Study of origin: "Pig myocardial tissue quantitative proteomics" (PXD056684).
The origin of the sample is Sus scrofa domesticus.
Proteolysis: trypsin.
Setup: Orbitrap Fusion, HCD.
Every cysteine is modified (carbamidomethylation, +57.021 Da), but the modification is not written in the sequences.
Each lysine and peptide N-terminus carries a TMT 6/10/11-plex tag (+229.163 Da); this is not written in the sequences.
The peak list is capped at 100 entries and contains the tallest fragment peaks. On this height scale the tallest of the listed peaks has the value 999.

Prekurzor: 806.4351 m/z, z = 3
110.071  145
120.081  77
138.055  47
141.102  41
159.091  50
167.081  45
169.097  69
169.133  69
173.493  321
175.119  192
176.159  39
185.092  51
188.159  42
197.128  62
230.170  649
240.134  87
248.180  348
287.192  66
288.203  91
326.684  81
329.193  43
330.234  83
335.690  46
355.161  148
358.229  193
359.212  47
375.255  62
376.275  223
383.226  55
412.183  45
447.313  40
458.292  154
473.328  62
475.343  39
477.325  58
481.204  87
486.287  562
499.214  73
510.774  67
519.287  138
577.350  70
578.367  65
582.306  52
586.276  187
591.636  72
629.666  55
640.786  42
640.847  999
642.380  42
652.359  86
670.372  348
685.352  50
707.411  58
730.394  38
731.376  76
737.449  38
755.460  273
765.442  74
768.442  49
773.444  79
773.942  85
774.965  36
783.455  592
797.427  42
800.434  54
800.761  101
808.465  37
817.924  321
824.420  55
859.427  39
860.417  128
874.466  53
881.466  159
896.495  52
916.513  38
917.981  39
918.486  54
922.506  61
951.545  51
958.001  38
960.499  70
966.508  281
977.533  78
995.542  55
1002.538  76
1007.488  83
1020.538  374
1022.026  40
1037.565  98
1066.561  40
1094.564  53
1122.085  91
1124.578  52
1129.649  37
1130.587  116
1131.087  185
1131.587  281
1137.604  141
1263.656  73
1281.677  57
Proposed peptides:
1. GAQPSIPAADGSVPVVRPCPGR: secure, 99%
Modifications: only the fixed ones | Molecular formula: C101[13C]4H174N31[15N]O31S | Calculated mass: 2416.2848 Da | Mass error: -0.6 ppm | Neutral mass: 2416.283 Da
Annotation:
mz,ion
141.102,internal PA-CO
167.081,internal PS-H2O
169.097,internal PA
169.133,internal VP-CO
175.119,y(1)
185.092,internal PS
197.128,internal VP
230.170,intact tag
240.134,internal PAA
287.192,b(1)
329.193,y(3)
330.234,a(2)
355.161,internal PAAD
358.229,b(2)
383.226,internal SVPV
412.183,internal PAADG
458.292,a(3)
486.287,b(3)
499.214,internal PAADGS
510.774,y(9)-NH3²⁺
519.287,y(9)²⁺
586.276,y(5)
640.847,y(12)²⁺
642.380,a(5)
652.359,b(5)-H2O
670.372,b(5)
755.460,a(6)
765.442,b(6)-H2O
783.455,b(6)
800.434,precursor-H2O³⁺
800.761,precursor-NH3³⁺
817.924,y(16)²⁺
824.420,y(7)-NH3
874.466,y(17)²⁺
916.513,b(17)²⁺
917.981,y(18)²⁺
918.486,y(18)²⁺ iso1
951.545,b(8)
958.001,y(19)-NH3²⁺
966.508,y(19)²⁺
1020.538,y(9)-NH3
1022.026,y(20)-NH3²⁺
1037.565,y(9)
1122.085,b(21)²⁺
1137.604,b(10)
1263.656,b(12)-H2O